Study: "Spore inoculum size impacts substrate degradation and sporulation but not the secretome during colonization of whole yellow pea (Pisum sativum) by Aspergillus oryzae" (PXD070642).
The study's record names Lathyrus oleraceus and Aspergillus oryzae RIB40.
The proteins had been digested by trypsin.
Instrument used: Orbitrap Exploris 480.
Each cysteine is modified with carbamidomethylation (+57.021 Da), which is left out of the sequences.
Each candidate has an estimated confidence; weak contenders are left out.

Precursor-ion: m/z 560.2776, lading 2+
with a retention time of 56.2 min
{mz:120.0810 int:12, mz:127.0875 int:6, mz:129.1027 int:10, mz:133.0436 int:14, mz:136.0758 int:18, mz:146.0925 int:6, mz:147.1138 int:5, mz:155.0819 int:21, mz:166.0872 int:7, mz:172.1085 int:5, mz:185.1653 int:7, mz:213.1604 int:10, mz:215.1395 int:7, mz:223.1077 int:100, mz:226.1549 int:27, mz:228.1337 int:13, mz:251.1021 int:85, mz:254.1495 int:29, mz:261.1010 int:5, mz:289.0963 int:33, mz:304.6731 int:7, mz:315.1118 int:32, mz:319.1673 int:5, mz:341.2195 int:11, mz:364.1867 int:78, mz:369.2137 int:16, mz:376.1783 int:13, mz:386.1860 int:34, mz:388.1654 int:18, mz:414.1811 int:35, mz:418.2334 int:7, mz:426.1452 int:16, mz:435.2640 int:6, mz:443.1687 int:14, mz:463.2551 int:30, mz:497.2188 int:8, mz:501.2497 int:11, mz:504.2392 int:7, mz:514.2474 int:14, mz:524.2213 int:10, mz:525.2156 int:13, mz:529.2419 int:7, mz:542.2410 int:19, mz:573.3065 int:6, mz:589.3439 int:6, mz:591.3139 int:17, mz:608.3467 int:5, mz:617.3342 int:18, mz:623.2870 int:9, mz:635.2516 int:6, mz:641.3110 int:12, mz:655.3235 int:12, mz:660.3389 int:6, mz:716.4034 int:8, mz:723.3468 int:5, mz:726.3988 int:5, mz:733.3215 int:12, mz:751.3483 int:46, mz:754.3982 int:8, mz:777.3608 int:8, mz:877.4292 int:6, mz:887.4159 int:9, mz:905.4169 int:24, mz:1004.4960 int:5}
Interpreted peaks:
y2	215.1395
y4	369.2137
y5	529.2419
b2	251.1021
b3	364.1867
b4	463.2551
b5	591.3139
b6	751.3483
b8	905.4169
b9	1004.4960
y3-H2O	254.1495
b5-H2O	573.3065
b8-H2O	887.4159
a2	223.1077
a6	723.3468
a8	877.4292
internal-PG-CO	127.0875
internal-PG	155.0819
internal-LV-CO	185.1653
internal-LV	213.1604
internal-VQ	228.1337
internal-QC-CO	261.1010
internal-QC	289.0963
internal-CPG	315.1118
internal-LVQ	341.2195
internal-VQC	388.1654
internal-CPGV	414.1811
internal-QCPG	443.1687
internal-LVQC	501.2497
C(cam) immonium	133.0436
Y immonium	136.0758
Peptide: SYLVQCPGVP (prob. 0.99)
Mods: only the fixed ones; Elemental formula: C50H78N12O15S; Theoretical neutral mass: 1118.5430 Da; Intensity explained: 67%; Cleavages seen: 7 of 9; Order not shown by the fragments: S1-Y2, P7-G8